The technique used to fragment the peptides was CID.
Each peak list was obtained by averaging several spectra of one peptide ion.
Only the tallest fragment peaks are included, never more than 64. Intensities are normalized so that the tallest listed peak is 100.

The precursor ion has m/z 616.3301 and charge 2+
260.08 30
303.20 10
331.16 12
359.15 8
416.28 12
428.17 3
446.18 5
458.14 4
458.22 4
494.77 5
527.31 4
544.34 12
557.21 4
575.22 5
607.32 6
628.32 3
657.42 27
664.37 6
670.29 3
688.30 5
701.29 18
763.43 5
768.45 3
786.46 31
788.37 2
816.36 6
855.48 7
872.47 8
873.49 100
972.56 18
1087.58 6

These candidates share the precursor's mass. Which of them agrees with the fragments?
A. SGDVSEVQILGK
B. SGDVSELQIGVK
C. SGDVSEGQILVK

SGDVSELQIGVK, candidate B.

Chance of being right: 0.99
Ions assigned: 260.08 b3; 303.20 y3; 331.16 a4; 359.15 b4; 416.28 y4; 428.17 b5-18; 446.18 b5; 458.22 internal SELQ; 527.31 y5-17; 544.34 y5; 557.21 b6-18; 575.22 b6; 607.32 parent-18(2+); 657.42 y6; 670.29 b7-18; 688.30 b7; 768.45 y7-18; 786.46 y7; 788.37 a8; 816.36 b8; 855.48 y8-18; 873.49 y8; 972.56 y9; 1087.58 y10